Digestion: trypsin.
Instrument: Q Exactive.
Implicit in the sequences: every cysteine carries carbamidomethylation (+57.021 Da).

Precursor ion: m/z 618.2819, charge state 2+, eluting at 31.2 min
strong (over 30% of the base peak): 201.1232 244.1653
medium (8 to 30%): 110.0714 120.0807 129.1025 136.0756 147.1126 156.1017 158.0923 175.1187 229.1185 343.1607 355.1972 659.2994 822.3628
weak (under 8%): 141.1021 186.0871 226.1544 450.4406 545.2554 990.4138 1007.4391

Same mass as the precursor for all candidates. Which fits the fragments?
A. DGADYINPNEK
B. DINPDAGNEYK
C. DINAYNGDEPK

C
Totals of matched b and y ions: 1 for A, 4 for B and 8 for C.

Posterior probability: 0.99
Fragment matches: y1-H2O 129.1025, Imm-Y 136.0756, y1 147.1126, int(NA-CO) 158.0923, int(NA) 186.0871, a2 201.1232, y2-H2O 226.1544, b2 229.1185, y2 244.1653, b3 343.1607, y3-H2O 355.1972, y5 545.2554, y6 659.2994, y7 822.3628, y9-NH3 990.4138, y9 1007.4391